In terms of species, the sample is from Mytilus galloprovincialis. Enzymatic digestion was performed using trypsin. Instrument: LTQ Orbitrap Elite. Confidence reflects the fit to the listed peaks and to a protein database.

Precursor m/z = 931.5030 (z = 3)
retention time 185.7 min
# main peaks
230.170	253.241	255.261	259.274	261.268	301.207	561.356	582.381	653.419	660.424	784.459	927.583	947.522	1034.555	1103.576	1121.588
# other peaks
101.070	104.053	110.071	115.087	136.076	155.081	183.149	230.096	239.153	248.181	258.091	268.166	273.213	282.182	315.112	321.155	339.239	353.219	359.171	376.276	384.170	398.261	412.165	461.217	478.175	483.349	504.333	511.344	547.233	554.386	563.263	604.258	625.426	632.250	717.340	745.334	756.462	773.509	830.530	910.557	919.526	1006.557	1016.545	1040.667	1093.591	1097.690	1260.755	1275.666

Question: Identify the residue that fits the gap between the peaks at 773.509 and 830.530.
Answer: The gap amounts to 57.021; the matching residue is glycine (G) at residue mass 57.021.

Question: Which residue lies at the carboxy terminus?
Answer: Lysine, symbol K.

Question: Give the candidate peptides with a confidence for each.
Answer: (tmt)-APIAAMYSSPGPC(cam)YGLPGLVGQK(tmt) - 99%

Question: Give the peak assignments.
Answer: 101.070 immonium Q, 104.053 immonium M, 136.076 immonium Y, 155.081 internal PG, 230.096 internal PC(cam)-CO, 230.170 cleaved tag, 258.091 internal PC(cam), 268.166 internal GLP, 273.213 a1, 282.182 internal PIA, 301.207 b1, 315.112 internal GPC(cam), 353.219 internal PIAA, 376.276 y1, 398.261 b2, 412.165 internal PGPC(cam), 478.175 internal GPC(cam)Y, 483.349 a3, 504.333 y2, 511.344 b3, 554.386 a4, 561.356 y3, 582.381 b4, 625.426 a5, 632.250 internal PGPC(cam)YG, 653.419 b5, 660.424 y4, 756.462 a6, 773.509 y5, 784.459 b6, 830.530 y6, 910.557 y7-NH3, 919.526 a7, 927.583 y7, 947.522 b7, 1006.557 a8, 1016.545 b8-H2O, 1034.555 b8, 1040.667 y8, 1093.591 a9, 1097.690 y9, 1103.576 b9-H2O, 1121.588 b9, 1260.755 y10, 1275.666 b11

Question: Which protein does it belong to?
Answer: Outer dense fiber protein 3 (MGAL_10B080979, A0A8B6DGA0), residues 10 to 32.

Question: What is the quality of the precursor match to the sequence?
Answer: Taking 931.5008 as the calculated m/z, the error equals +2.3 ppm.

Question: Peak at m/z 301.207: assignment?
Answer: Identity of m/z 301.207: b1 - the first residue (A), charge 1+.

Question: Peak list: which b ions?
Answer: b1, b2, b3, b4, b5, b6, b7, b8, b9 and b11.